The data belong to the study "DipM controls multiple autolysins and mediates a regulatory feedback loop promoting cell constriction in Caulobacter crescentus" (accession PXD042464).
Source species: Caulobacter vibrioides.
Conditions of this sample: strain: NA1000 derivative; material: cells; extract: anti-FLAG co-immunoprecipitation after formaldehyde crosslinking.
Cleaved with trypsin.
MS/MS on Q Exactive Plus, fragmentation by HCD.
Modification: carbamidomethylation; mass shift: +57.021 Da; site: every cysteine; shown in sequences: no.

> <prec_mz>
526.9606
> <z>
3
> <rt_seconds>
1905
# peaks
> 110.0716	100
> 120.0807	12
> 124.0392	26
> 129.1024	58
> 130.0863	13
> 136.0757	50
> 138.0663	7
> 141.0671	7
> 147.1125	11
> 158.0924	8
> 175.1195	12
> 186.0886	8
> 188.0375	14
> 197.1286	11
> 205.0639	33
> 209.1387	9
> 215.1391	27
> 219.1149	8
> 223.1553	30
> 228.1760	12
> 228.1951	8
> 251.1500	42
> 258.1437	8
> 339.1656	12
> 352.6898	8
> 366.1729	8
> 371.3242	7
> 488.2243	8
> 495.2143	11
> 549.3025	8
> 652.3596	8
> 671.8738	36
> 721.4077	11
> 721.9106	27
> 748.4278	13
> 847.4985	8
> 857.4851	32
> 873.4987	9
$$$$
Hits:
1. HLDEKVAFLHLEK, almost certain
PTMs: none; Theoretical neutral mass: 1577.8566 Da; Intensity explained: 49%; Bond coverage: 7 of 12; Protein match: Adenosylhomocysteinase (ahcY, Q9ABH0); Position in protein: 420-432; Organism: Caulobacter vibrioides; Neutral mass: 1577.860 Da; Stretches of unproven order: K5-V6, A7-L11
Ions assigned: [(147.1125, "y1"), (857.4851, "y7"), (721.4077, "y12++"), (251.1500, "b2"), (366.1729, "b3"), (495.2143, "b4"), (652.3596, "b11++"), (129.1024, "y1-H2O"), (130.0863, "y1-NH3"), (258.1437, "y2-H2O"), (352.6898, "b6-H2O++"), (223.1553, "a2"), (110.0716, "immonium H"), (120.0807, "immonium F")]